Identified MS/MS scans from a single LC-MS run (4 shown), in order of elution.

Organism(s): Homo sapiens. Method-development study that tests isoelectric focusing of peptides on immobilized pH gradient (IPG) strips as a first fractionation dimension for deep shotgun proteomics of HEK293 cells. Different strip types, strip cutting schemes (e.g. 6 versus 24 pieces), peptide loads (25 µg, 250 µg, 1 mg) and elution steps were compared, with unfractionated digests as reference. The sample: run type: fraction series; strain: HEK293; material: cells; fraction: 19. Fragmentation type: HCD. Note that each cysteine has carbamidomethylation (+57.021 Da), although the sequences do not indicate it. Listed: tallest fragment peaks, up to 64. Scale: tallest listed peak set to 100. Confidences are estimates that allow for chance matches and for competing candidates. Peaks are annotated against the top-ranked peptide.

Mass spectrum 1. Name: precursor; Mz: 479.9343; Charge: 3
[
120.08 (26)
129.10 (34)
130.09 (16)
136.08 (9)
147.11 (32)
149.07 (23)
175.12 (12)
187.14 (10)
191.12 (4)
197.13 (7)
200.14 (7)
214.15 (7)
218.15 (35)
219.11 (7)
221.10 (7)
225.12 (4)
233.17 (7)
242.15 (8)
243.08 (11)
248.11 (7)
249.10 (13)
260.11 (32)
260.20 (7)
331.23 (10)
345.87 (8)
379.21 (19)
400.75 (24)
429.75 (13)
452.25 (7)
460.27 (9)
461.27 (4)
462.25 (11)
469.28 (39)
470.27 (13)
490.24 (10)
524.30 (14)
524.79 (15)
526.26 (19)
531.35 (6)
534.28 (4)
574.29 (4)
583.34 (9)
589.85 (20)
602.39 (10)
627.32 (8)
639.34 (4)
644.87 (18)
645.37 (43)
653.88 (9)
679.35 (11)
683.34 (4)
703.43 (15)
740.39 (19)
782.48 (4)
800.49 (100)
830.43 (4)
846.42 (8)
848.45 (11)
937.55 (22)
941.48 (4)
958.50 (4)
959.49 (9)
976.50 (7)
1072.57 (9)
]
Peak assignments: y1 = 147.11; y2 = 218.15; y3 = 331.23; y5 = 531.35; y6 = 602.39; y7 = 703.43; y8 = 800.49; y8(2+) = 400.75; y9 = 937.55; y9(2+) = 469.28; y11(2+) = 589.85; y12(2+) = 653.88; b2 = 260.11; y1-H2O = 129.10; y1-NH3 = 130.09; y2-H2O = 200.14; y8-H2O = 782.48; y9-H2O(2+) = 460.27; y10-H2O(2+) = 524.30; y10-NH3(2+) = 524.79; y12-H2O(2+) = 644.87; y12-NH3(2+) = 645.37; b2-NH3 = 243.08; QI-CO internal = 214.15; QI internal = 242.15; IQH internal = 379.21; PTASLI internal = 583.34
Sequence: MQIQHPTASLIAK 0.99

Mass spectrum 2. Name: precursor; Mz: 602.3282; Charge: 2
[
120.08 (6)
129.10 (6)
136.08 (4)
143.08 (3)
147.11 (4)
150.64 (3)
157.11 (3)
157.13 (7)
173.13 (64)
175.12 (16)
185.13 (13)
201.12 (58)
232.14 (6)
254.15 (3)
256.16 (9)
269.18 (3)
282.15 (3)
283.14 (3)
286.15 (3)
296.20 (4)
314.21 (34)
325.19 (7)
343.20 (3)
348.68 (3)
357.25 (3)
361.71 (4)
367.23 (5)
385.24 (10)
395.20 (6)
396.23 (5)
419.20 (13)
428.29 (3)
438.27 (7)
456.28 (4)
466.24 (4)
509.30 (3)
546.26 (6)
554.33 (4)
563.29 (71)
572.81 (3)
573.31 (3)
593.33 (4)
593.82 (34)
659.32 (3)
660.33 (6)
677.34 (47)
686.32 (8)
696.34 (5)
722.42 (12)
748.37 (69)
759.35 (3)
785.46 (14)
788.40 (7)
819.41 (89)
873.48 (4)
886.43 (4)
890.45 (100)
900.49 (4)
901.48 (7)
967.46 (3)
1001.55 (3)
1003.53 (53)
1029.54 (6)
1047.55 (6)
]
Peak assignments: y1 = 175.12; y2 = 232.14; y3 = 395.20; y4 = 466.24; y5 = 563.29; y6 = 677.34; y7 = 748.37; y8 = 819.41; y9 = 890.45; y10 = 1003.53; b2 = 201.12; b3 = 314.21; b4 = 385.24; b5 = 456.28; b11 = 1029.54; y1-H2O = 157.11; y5-NH3 = 546.26; b3-H2O = 296.20; b4-H2O = 367.23; b5-H2O = 438.27; b6-H2O = 509.30; a2 = 173.13; a4 = 357.25; a5 = 428.29; a11 = 1001.55; prec-NH3(2+) = 593.82; AA internal = 143.08; LA-CO internal = 157.13; LA internal = 185.13; LAA internal = 256.16; ANP internal = 283.14; Imm-Y = 136.08
Sequence: SILAAANPAYGR 0.99

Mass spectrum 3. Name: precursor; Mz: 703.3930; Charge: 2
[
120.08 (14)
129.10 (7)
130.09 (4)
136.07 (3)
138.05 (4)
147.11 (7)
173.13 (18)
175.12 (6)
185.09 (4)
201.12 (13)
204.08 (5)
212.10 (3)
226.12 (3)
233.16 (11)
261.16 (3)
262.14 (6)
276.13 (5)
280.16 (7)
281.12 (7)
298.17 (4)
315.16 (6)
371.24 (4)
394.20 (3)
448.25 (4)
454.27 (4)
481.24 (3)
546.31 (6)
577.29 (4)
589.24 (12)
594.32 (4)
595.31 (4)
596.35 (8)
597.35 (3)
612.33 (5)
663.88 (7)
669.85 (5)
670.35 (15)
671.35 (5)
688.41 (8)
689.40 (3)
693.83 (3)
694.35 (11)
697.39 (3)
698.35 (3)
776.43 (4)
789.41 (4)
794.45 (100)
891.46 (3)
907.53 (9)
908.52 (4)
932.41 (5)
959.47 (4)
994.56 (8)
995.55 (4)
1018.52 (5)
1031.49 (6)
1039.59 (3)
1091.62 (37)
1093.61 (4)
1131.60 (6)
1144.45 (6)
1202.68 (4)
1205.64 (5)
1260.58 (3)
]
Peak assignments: y1 = 175.12; y3 = 371.24; y5 = 596.35; y6 = 697.39; y7 = 794.45; y8 = 907.53; y8(2+) = 454.27; y9 = 994.56; y10 = 1091.62; y10(2+) = 546.31; b2 = 201.12; b3 = 315.16; b6 = 612.33; y7-H2O = 776.43; b4-H2O = 394.20; b5-H2O = 481.24; b6-H2O = 594.32; b6-NH3 = 595.31; b10-NH3 = 1018.52; a2 = 173.13; PS internal = 185.09; NP internal = 212.10; PQ internal = 226.12; PSL-H2O internal = 280.16; PSL internal = 298.17
Sequence: SLNPSLPTPQPVR 0.99

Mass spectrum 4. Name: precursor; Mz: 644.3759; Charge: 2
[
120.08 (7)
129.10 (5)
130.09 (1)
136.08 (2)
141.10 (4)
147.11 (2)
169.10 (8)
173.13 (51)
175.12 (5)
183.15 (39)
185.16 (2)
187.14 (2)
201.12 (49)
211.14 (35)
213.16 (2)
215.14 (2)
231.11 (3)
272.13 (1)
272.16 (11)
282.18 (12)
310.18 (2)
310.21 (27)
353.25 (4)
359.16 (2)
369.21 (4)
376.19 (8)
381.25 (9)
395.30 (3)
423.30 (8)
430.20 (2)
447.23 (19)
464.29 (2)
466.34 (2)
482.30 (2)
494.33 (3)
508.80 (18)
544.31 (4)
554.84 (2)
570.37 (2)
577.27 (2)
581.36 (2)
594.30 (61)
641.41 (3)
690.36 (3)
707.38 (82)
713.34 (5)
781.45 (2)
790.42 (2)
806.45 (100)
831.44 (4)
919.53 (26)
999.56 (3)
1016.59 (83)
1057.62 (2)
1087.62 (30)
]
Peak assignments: y1 = 175.12; y3 = 376.19; y4 = 447.23; y5 = 594.30; y6 = 707.38; y7 = 806.45; y8 = 919.53; y9 = 1016.59; y9(2+) = 508.80; y10 = 1087.62; y10(2+) = 544.31; b2 = 201.12; b3 = 272.16; b4 = 369.21; b5 = 482.30; b6 = 581.36; y2-NH3 = 272.13; y3-NH3 = 359.16; y4-NH3 = 430.20; y5-NH3 = 577.27; y6-NH3 = 690.36; y9-NH3 = 999.56; b5-H2O = 464.29; a2 = 173.13; AP-CO internal = 141.10; AP internal = 169.10; PI-CO internal = 183.15; IV-CO internal = 185.16; PI internal = 211.14; IV internal = 213.16; IAP internal = 282.18; PIV internal = 310.21; APIV internal = 381.25; PIVI internal = 423.30; PIVIF internal = 570.37; Imm-F = 120.08
Sequence: SIAPIVIFASNR 0.99